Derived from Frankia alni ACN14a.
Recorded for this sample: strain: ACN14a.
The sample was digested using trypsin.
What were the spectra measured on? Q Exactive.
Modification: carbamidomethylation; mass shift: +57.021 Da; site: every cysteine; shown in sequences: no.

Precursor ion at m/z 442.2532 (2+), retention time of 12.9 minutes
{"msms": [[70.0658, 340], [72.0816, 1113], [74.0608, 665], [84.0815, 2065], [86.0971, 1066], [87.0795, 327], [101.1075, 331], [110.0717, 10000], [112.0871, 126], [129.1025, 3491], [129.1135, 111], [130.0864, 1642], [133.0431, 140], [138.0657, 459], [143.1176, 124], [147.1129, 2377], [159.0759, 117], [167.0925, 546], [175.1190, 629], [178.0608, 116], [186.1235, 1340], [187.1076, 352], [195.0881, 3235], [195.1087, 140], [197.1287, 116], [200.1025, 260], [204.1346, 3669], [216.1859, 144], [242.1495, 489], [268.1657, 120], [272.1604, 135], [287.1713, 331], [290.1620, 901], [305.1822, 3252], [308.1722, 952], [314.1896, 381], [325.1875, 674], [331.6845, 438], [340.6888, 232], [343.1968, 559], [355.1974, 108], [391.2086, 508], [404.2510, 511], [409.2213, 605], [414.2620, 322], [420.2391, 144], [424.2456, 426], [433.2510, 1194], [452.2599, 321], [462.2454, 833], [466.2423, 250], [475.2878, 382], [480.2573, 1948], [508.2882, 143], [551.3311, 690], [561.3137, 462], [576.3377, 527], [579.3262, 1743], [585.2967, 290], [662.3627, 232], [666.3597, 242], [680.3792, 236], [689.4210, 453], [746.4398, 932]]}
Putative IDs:
1. HGLTAVTGK, 0.99
Mods: none
Formula: C38H66N12O12
Precursor error: -0.5 ppm
Cleavages seen: 8 of 8
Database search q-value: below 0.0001
Residues the ladder does not order: none
Peak identities:
m/z 147.11: y1
m/z 204.13: y2
m/z 305.18: y3
m/z 404.25: y4
m/z 475.29: y5
m/z 576.34: y6
m/z 689.42: y7
m/z 746.44: y8
m/z 195.09: b2
m/z 308.17: b3
m/z 409.22: b4
m/z 480.26: b5
m/z 579.33: b6
m/z 680.38: b7
m/z 340.69: b7^2
m/z 129.10: y1-H2O
m/z 130.09: y1-NH3
m/z 186.12: y2-H2O
m/z 187.11: y2-NH3
m/z 287.17: y3-H2O
m/z 391.21: b4-H2O
m/z 462.25: b5-H2O
m/z 561.31: b6-H2O
m/z 662.36: b7-H2O
m/z 331.68: b7-H2O^2
m/z 167.09: a2
m/z 452.26: a5
m/z 551.33: a6
m/z 433.25: parent-H2O^2
m/z 159.08: int TG
m/z 272.16: int GLT
m/z 343.20: int GLTA
m/z 72.08: immonium V
m/z 74.06: immonium T
m/z 84.08: immonium K-NH3
m/z 86.10: immonium L/I
m/z 101.11: immonium K
m/z 110.07: immonium H